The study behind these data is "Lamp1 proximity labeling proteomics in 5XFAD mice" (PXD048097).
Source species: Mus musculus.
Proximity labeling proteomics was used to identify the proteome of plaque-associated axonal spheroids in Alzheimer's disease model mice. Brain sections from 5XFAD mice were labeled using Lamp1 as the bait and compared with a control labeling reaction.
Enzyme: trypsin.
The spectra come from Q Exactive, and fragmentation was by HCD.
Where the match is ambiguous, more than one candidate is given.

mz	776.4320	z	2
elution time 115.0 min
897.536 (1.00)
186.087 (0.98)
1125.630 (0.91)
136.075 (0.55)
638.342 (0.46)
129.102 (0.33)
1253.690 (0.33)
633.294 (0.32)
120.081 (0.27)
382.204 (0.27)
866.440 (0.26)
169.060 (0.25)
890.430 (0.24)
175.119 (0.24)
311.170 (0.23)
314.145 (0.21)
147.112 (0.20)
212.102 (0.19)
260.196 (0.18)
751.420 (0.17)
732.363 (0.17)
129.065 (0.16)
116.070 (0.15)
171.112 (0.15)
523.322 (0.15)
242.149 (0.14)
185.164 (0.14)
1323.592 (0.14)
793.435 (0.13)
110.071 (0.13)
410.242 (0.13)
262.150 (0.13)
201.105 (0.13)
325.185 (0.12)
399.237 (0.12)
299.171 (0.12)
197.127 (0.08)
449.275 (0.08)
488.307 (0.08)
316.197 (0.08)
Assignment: GQIGAPMPGK(fo)VIDIK
Match confidence: 90%
Modifications: formylation on K10
Molecular formula: C69H118N18O20S
Error: +0.3 ppm
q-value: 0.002
Order not fixed by the main ion series: G1-Q2, G4-A5, P6-M7, P8-V11, I12-D13
Peak identities:
129.07,internal GA
129.10,y1-H2O+
147.11,y1+
169.06,b2-NH3+
171.11,internal IG
186.09,b2+
242.15,internal QI
260.20,y2+
299.17,b3+
311.17,internal PGK(fo)
449.28,y8++
488.31,y4+
523.32,internal PGK(fo)VI
897.54,y8+
1125.63,y10+
1253.69,y12+